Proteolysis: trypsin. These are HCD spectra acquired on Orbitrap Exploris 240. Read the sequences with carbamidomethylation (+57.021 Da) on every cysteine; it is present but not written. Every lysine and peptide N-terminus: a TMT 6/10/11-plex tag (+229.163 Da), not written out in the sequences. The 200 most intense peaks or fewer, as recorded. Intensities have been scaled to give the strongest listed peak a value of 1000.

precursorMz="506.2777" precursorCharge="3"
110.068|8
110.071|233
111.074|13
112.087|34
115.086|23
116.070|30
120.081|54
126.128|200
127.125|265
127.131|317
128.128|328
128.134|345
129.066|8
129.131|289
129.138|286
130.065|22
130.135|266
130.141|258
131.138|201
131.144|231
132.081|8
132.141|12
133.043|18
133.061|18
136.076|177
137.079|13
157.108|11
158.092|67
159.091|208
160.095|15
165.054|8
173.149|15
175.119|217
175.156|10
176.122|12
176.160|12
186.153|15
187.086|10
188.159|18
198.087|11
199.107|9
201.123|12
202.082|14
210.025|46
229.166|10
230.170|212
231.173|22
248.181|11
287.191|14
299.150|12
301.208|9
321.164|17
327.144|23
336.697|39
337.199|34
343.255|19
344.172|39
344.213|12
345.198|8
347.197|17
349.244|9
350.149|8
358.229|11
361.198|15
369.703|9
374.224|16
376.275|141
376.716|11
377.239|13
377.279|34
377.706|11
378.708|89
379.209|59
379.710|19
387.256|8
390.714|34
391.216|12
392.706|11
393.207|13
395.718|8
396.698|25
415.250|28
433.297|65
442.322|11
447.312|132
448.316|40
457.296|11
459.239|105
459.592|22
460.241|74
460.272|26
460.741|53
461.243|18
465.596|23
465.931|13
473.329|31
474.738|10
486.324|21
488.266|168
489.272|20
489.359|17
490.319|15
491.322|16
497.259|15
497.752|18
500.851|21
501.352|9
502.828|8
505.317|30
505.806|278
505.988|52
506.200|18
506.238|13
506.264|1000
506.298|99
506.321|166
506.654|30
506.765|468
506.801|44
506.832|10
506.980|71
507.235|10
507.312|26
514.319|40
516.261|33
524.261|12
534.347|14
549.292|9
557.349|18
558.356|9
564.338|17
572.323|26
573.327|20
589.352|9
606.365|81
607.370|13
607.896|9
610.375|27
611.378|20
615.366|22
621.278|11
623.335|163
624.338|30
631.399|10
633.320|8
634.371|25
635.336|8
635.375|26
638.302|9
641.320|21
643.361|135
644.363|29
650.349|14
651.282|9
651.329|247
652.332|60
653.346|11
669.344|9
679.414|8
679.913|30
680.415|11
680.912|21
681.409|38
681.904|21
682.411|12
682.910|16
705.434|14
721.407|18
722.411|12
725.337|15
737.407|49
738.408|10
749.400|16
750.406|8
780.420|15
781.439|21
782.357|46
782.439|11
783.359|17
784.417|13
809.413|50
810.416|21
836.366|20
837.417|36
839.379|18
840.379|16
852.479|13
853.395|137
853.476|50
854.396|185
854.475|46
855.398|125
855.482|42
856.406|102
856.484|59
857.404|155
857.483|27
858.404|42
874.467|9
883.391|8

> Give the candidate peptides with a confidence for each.
ANVEHMTEK
Certainty: 0.98

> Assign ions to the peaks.
376.275 y1, 606.365 y3, 737.407 y4, 874.467 y5, 301.208 b1, 415.250 b2, 514.319 b3, 643.361 b4, 780.420 b5, 390.714 b5++, 497.752 b7-H2O++, 387.256 a2, 486.324 a3, 615.366 a4, 110.071 imm H, 230.170 cleaved tag, 126.128 reporter, 127.125 reporter, 127.131 reporter, 128.128 reporter, 128.134 reporter, 129.131 reporter, 129.138 reporter, 130.135 reporter, 130.141 reporter, 131.138 reporter, 131.144 reporter, 111.074 imm H 13C, 132.141 reporter 13C, 231.173 cleaved tag 13C, 377.279 y1 13C, 391.216 b5++ 13C, 607.370 y3 13C, 644.363 b4 13C, 738.408 y4 13C